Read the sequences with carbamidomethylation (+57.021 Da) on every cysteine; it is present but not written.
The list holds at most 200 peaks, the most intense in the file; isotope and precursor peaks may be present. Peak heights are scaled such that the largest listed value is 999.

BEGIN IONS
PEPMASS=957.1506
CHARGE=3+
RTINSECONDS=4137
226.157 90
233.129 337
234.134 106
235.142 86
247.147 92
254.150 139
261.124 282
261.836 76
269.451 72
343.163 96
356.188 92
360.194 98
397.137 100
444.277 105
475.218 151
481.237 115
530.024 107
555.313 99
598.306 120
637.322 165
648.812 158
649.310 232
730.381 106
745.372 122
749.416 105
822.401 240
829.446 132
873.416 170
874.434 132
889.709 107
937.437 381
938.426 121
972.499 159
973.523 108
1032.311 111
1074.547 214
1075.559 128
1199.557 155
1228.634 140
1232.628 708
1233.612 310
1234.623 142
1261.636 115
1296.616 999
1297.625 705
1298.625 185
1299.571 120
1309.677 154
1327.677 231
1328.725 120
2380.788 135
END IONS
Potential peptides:
1) GVGEGVFVLDTPGVFVPYVDNAETM[+15.9949]IK, 0.90
Calculated mass: 2868.4255 Da
Explained intensity: 51%
Bonds covered: 9 of 26
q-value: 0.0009
Protein match: G domain-containing protein (FUG_LOCUS616, A0A2H3FLC7)
Position in protein: 188-214
Stretches of unproven order: G1-E4, G5-T11, P12-G13, F15-V16, Y18-V19, N21-A22, E23-K27
Peak assignments:
int. PGV 254.150
b4+ 343.163
int. VPY 360.194
int. PYVD 475.218
b6-H2O+ 481.237
y5+ 637.322
y11++ 648.812
y11++ isotope 649.310
y7+ 822.401
y8+ 937.437
y9-CH4SO+ 972.499
b11+ 1074.547
b11+ isotope 1075.559
y10+ 1199.557
b13+ 1228.634
y11+ 1296.616
y11+ isotope 1297.625
y11+ 2nd isotope 1298.625
b14-H2O+ 1309.677
b14+ 1327.677

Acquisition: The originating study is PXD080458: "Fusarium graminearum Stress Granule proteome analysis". The sample derives from Fusarium graminearum. Recorded for this sample: extract: stress granule-enriched fraction. The digesting enzyme was trypsin. Acquisition was done on Q Exactive.